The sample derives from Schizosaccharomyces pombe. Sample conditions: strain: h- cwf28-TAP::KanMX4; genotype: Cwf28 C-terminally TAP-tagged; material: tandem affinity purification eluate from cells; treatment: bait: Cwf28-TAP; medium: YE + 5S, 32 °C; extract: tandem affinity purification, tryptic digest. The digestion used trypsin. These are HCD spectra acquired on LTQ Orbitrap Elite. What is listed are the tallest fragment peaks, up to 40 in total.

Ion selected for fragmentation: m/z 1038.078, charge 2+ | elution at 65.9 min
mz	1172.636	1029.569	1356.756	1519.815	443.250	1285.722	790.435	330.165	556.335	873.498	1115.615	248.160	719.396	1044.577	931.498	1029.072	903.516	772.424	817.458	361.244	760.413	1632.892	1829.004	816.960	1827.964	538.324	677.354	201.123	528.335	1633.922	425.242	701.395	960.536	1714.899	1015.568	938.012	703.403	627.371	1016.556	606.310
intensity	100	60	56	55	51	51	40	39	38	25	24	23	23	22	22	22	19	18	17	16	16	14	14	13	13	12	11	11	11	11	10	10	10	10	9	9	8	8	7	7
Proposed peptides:
* SLELLYALGALNNRGELTK 0.99
Theoretical neutral mass: 2074.1423 Da | Explained intensity: 90% | Protein: Pre-mRNA-splicing factor ATP-dependent RNA helicase-like protein cdc28 (cdc28, Q10752) | Protein positions: 811-829 | Precursor neutral mass: 2074.141 Da | Order not shown by the fragments: S1-L2, R14-E16, T18-K19
Annotation: b(2) = 201.123 | y(2) = 248.160 | b(3) = 330.165 | y(3) = 361.244 | b(4)-H2O = 425.242 | b(4) = 443.250 | a(5) = 528.335 | b(5)-H2O = 538.324 | b(5) = 556.335 | y(6) = 703.403 | b(6) = 719.396 | y(14)^2+ = 760.413 | b(7)-H2O = 772.424 | b(7) = 790.435 | y(15)^2+ = 816.960 | y(7) = 817.458 | y(16)^2+ = 873.498 | b(8) = 903.516 | y(8) = 931.498 | y(17)^2+ = 938.012 | b(9) = 960.536 | prec-H2O^2+ = 1029.072 | prec-NH3^2+ = 1029.569 | y(9) = 1044.577 | y(10) = 1115.615 | y(11) = 1172.636 | y(12) = 1285.722 | y(13) = 1356.756 | y(14) = 1519.815 | y(15) = 1632.892 | b(16) = 1714.899